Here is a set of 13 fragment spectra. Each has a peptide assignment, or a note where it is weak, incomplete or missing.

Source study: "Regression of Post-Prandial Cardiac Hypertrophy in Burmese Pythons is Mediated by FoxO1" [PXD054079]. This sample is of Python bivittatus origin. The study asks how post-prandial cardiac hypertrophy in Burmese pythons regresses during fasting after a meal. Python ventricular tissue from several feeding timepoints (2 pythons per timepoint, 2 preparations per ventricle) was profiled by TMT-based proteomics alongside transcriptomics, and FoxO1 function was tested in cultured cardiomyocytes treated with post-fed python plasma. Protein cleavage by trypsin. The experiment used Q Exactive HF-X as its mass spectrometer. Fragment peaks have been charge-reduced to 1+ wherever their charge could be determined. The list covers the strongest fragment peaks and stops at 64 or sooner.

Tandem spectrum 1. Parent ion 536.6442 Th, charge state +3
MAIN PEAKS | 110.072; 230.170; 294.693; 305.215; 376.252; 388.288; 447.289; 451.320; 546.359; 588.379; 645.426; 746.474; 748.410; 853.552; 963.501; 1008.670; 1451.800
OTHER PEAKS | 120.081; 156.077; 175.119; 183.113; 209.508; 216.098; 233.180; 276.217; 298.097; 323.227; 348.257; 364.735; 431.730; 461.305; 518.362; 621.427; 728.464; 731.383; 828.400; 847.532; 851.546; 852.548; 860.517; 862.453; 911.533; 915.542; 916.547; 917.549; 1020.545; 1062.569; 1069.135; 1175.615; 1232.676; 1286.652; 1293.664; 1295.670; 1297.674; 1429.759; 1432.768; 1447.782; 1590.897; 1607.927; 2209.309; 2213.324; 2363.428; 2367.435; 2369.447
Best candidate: (+304.21)-AAVVTNC(+57.02)HK(+304.21) (prob. 99%)
Precursor error: -0.2 ppm
Residues the ladder does not order: none
Annotated peaks:
546.359 b3
451.320 y1
110.072 immonium H
645.426 b4
447.289 b2
588.379 y2
294.693 y2^2
305.215 whole tag
748.410 y3
746.474 b5
963.501 y5
376.252 b1
1607.927 p
1062.569 y6
860.517 b6
862.453 y4
518.362 a3
728.464 b5-H2O
216.098 int(TN)
731.383 y3-NH3
1020.545 b7
348.257 a1
431.730 y4^2
298.097 int(C(+57.02)H)
1232.676 y8

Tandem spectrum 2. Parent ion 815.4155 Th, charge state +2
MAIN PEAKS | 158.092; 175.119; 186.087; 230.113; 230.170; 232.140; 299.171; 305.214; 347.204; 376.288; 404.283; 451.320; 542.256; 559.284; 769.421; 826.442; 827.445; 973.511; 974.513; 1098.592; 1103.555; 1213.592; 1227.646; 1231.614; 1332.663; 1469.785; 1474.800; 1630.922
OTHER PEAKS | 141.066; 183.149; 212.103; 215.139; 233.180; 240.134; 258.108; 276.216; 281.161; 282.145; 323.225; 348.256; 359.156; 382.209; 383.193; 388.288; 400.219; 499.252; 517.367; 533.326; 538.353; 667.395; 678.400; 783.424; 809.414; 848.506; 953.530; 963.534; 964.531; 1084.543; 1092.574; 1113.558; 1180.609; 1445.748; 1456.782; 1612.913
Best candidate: NALTQEFGPIPDTAR (prob. 99%)
Precursor error: +0.4 ppm
Residues the ladder does not order: N1-A2, Q5-E6, P9-I10, P11-D12, T13-A14
Annotated peaks:
559.284 y5
347.204 y3
186.087 b2
769.421 y7
299.171 b3
826.442 y8
158.092 a2
175.119 y1
973.511 y9
542.256 y5-NH3
1213.592 y11-NH3
359.156 int(TQE)
282.145 b3-NH3
400.219 b4
382.209 b4-H2O
281.161 b3-H2O
1084.543 y10-H2O
383.193 b4-NH3
809.414 y8-NH3

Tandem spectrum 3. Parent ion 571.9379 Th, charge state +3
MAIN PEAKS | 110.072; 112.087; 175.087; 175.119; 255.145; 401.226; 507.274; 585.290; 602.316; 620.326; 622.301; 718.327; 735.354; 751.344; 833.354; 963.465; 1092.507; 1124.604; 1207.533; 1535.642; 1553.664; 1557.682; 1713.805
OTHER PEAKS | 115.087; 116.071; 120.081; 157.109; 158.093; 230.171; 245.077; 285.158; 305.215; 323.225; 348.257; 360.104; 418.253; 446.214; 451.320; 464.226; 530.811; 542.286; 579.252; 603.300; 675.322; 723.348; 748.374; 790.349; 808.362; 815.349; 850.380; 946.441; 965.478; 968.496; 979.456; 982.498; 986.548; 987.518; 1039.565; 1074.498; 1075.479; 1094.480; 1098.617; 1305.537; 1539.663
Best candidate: (+304.21)-SDDELDDW(+15.99)SRR (prob. 90%)
Precursor error: -0.5 ppm
Residues the ladder does not order: S1-D2, S9-R10
Annotated peaks:
620.326 y4
175.119 y1
735.354 y5
622.301 b3
751.344 b4
1092.507 y8
602.316 y4-H2O
833.354 y6-NH3
1713.805 p
1207.533 y9
718.327 y5-NH3
112.087 immonium R-NH3
401.226 y3-NH3
963.465 y7
507.274 b2
1094.480 b7
603.300 y4-NH3
1074.498 y8-H2O
305.215 whole tag
158.093 y1-NH3
946.441 y7-NH3
979.456 b6
723.348 a4
245.077 int(DE)
157.109 y1-H2O
446.214 int(W(+15.99)SR)
1075.479 y8-NH3
850.380 y6
1305.537 y10-NH3
418.253 y3
360.104 int(DDE)

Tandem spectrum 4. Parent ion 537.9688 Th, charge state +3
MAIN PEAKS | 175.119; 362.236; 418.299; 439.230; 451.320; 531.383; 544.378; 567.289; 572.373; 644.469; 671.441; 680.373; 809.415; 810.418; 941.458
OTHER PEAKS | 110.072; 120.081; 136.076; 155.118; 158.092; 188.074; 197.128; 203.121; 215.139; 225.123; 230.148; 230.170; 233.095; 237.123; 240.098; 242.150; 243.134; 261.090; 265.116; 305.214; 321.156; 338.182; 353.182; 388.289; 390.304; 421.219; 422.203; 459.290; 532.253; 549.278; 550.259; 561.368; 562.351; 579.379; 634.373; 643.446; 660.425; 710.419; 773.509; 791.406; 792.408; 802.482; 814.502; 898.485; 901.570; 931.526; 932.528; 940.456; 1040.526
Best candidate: (+304.21)-GPIVMELQTYR isolated at M+1 (prob. 99%)
Residues the ladder does not order: none
Annotated peaks:
572.373 b3
671.441 b4
362.236 b1
680.373 y5
544.378 a3
941.458 y7 iso1
567.289 y4
810.418 y6 iso1
809.415 y6
439.230 y3
175.119 y1
940.456 y7
261.090 int(ME)
305.214 whole tag
136.076 immonium Y
802.482 b5
643.446 a4
338.182 y2
550.259 y4-NH3
233.095 int(ME-CO)
321.156 y2-NH3
549.278 y4-H2O
459.290 b2
792.408 y6-H2O iso1
932.528 b6 iso1
158.092 y1-NH3
791.406 y6-H2O
422.203 y3-NH3
242.150 int(LQ)
243.134 int(EL)
931.526 b6
237.123 int(TY-CO)
215.139 int(EL-CO)
265.116 int(TY)
225.123 int(EL-H2O)
421.219 y3-H2O

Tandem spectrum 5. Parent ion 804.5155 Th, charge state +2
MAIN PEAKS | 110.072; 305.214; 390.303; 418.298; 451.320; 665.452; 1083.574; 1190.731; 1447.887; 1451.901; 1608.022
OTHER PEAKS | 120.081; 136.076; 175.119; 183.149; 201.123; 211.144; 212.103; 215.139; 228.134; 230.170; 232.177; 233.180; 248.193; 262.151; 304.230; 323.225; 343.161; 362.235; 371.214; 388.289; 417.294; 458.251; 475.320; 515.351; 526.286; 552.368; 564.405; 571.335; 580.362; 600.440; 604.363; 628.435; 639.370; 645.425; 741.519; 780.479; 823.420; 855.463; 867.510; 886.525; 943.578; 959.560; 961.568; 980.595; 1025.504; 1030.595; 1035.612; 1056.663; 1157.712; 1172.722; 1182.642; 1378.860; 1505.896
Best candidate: (+304.21)-IPLLSDLTK(+304.21) (prob. 99%)
Precursor error: +0.6 ppm
Residues the ladder does not order: none
Annotated peaks:
418.298 b1
1190.731 y8
1608.022 p
390.303 a1
305.214 whole tag
451.320 y1
665.452 y3
867.510 y5
552.368 y2
980.595 y6
943.578 b6
741.519 b4
628.435 b3
526.286 int(PLLSD)
780.479 y4
211.144 int(PL)
183.149 int(PL-CO)
1172.722 y8-H2O
639.370 int(PLLSDL)
1056.663 b7
1157.712 b8
515.351 b2
201.123 int(LS)
600.440 a3
215.139 int(LT)

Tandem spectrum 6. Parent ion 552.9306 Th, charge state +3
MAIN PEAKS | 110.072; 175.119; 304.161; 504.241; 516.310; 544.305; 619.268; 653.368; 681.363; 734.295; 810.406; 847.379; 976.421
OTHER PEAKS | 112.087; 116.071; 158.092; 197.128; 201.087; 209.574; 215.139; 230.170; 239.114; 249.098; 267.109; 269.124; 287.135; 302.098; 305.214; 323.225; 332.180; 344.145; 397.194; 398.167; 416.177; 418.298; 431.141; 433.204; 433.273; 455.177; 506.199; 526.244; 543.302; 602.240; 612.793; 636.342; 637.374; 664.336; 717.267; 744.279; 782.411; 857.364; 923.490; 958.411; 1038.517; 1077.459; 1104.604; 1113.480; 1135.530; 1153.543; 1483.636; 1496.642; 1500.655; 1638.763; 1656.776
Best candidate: (+304.21)-QQ(-17.03)HELDDAEER (prob. 75%)
Annotated peaks:
110.072 immonium H
544.305 b2
681.363 b3
847.379 y7
810.406 b4
504.241 y4
653.368 a3
734.295 y6
304.161 y2
976.421 y8
619.268 y5
175.119 y1
516.310 a2
782.411 a4
1153.543 b7
433.273 b1
958.411 y8-H2O
1113.480 y9
664.336 b3-NH3
1038.517 b6
158.092 y1-NH3
305.214 whole tag
287.135 y2-NH3
1656.776 p
267.109 int(HE)
923.490 b5
433.204 y3
112.087 immonium R-NH3
302.098 int(DDA)
249.098 int(Q(-17.03)H)
1135.530 b7-H2O
344.145 int(LDD)
239.114 int(HE-CO)
201.087 int(AE)
717.267 y6-NH3
602.240 y5-NH3
612.793 b8^2
431.141 int(DDAE)
332.180 b3-H2O^2
416.177 y3-NH3
397.194 b4-NH3^2

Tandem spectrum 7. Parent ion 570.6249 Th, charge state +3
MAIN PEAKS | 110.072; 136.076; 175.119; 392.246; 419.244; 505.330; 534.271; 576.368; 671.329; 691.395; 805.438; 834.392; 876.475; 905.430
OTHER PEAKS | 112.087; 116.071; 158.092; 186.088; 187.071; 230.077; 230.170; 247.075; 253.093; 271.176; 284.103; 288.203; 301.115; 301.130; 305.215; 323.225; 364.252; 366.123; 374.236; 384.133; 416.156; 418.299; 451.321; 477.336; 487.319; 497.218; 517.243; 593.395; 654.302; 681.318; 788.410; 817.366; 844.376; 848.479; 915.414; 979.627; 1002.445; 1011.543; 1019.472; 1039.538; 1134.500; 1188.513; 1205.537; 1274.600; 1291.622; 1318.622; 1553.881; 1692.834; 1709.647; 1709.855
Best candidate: (+304.21)-SIADNAYHDMLR (prob. 99%)
Precursor error: +0.1 ppm
Residues the ladder does not order: none
Annotated peaks:
671.329 y5
691.395 b4
834.392 y6
534.271 y4
110.072 immonium H
136.076 immonium Y
419.244 y3
505.330 b2
805.438 b5
175.119 y1
392.246 b1
576.368 b3
876.475 b6
905.430 y7
1019.472 y8
1205.537 y10
1134.500 y9
253.093 int(HD)
158.092 y1-NH3
230.077 int(DN)
301.130 int(YH)
477.336 a2
654.302 y5-NH3
1291.622 b9
848.479 a6
187.071 int(AD)
305.215 whole tag
416.156 int(YHD)
288.203 y2
487.319 b2-H2O
1039.538 b7
271.176 y2-NH3
1318.622 y11
301.115 int(ADN)
1002.445 y8-NH3
384.133 int(HDM)
497.218 int(HDML)
517.243 y4-NH3
817.366 y6-NH3
1709.855 p
247.075 int(DM)
1188.513 y10-NH3
364.252 a1
112.087 immonium R-NH3
186.088 int(NA)
788.410 b5-NH3
1011.543 a7
1274.600 b9-NH3

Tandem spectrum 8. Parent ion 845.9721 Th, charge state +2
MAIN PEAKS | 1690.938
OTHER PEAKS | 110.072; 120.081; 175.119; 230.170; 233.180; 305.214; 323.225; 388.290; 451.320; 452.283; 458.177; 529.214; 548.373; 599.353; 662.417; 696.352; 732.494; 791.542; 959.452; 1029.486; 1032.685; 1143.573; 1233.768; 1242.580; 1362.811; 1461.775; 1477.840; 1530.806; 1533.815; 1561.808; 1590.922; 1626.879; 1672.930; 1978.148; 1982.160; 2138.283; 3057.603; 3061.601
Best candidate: (+304.21)-FEDFDAIPK(+304.21) isolated at M+1 (prob. 90%)
Residues the ladder does not order: E2-D3, F4-D5
Annotated peaks:
548.373 y2
451.320 y1
1029.486 b6
305.214 whole tag
452.283 b1
696.352 b3
120.081 immonium F
732.494 y4

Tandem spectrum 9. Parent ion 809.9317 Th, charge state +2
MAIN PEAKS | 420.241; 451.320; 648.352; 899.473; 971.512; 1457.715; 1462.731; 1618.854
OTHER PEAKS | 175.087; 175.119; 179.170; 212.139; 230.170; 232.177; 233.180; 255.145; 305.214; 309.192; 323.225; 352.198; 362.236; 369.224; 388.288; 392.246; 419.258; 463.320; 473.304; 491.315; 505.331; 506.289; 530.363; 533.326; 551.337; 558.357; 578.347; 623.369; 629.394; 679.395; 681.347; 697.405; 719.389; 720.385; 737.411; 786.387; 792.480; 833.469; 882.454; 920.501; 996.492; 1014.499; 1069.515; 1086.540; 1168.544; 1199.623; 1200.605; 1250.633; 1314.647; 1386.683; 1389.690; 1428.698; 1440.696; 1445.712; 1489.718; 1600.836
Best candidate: (+304.21)-DIN(+0.98)AYNGDK(+304.21) (prob. 99%)
Precursor error: -0.4 ppm
Residues the ladder does not order: G7-D8
Annotated peaks:
1618.854 p
648.352 b3
971.512 y6
420.241 b1
451.320 y1
720.385 y4-NH3
305.214 whole tag
392.246 a1
1086.540 y7
1168.544 b8
623.369 y3
533.326 b2
737.411 y4
719.389 b4
882.454 b5
1199.623 y8
996.492 b6
505.331 a2
1069.515 y7-NH3

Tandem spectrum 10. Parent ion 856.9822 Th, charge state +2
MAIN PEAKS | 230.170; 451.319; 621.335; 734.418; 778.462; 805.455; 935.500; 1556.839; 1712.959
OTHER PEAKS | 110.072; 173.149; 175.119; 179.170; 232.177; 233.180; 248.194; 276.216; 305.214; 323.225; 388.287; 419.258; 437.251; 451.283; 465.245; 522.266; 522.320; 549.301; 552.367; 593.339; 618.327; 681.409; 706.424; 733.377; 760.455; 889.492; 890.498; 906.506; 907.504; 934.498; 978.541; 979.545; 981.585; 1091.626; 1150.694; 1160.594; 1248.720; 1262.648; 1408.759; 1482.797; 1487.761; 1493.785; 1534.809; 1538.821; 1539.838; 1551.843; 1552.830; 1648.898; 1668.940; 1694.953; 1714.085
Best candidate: (+304.21)-C(+57.02)GVIAEPETK(+304.21) isolated at M+1 (prob. 99%)
Residues the ladder does not order: none
Annotated peaks:
778.462 y4
621.335 b3
935.500 b6 iso1
734.418 b4
451.319 y1
805.455 b5
934.498 b6
552.367 y2
907.504 y5
305.214 whole tag
593.339 a3
1091.626 y7
465.245 b1
522.266 b2
979.545 y6 iso1
978.541 y6
1160.594 b8
760.455 y4-H2O
706.424 a4
890.498 y5-H2O iso1
889.492 y5-H2O
906.506 a6
681.409 y3
437.251 a1

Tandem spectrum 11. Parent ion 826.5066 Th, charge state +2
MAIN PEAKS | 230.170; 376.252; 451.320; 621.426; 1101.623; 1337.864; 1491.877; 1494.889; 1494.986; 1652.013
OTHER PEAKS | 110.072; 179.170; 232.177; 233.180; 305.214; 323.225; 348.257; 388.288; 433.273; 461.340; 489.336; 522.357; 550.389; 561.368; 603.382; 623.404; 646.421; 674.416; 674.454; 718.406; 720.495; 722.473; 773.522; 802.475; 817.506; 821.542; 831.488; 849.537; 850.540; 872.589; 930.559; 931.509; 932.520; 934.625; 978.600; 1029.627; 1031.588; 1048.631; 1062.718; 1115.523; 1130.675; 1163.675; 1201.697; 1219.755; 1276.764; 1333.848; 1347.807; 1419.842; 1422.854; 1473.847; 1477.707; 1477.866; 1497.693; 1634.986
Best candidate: (+304.21)-AINAQEVAVK(+304.21) isolated at M+1 (prob. 99%)
Residues the ladder does not order: none
Annotated peaks:
451.320 y1
376.252 b1
1101.623 b8
621.426 y3
305.214 whole tag
932.520 b6 iso1
603.382 b3
489.336 b2
550.389 y2
802.475 b5
674.416 b4
720.495 y4
931.509 b6
348.257 a1
1048.631 y7
850.540 y5 iso1
849.537 y5
646.421 a4
461.340 a2

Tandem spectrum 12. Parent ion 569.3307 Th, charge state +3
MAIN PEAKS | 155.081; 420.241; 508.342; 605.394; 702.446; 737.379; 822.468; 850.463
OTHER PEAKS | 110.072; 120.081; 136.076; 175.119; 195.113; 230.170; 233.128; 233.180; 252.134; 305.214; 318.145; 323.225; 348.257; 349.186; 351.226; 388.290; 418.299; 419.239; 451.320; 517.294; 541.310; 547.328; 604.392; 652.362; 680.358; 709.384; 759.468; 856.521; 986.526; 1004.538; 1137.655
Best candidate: (+304.21)-DPYGLPGPPGK(+304.21) (prob. 99%)
Precursor error: +0.4 ppm
Residues the ladder does not order: none
Annotated peaks:
605.394 y3
702.446 y4
737.379 b4
420.241 b1
155.081 int(PG)
850.463 b5
508.342 y2
822.468 a5
759.468 y5
856.521 y6
451.320 y1
680.358 b3
136.076 immonium Y
517.294 b2
305.214 whole tag
1004.538 b7
652.362 a3
252.134 int(PGP)
709.384 a4
986.526 b7-H2O
318.145 int(PYG)
349.186 int(PGPP)
195.113 int(PP)

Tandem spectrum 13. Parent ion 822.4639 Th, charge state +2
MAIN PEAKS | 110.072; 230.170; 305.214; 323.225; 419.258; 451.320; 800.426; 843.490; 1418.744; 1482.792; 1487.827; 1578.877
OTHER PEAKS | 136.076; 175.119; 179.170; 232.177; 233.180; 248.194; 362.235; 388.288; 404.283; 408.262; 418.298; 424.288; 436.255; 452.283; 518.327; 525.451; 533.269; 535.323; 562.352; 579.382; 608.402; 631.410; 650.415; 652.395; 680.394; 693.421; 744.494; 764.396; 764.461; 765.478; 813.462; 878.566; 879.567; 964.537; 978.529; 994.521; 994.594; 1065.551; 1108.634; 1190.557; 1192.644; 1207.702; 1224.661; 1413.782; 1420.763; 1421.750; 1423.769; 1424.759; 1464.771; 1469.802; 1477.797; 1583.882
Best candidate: (+304.21)-FLN(+0.98)AENAQK(+304.21) (prob. 70%)
Annotated peaks:
451.320 y1
305.214 whole tag
452.283 b1
652.395 a3
680.394 b3
813.462 p-H2O^2
562.352 y2-NH3
424.288 a1
650.415 y3
1065.551 b7
964.537 y6
764.461 y4
1192.644 y8
579.382 y2
994.521 b6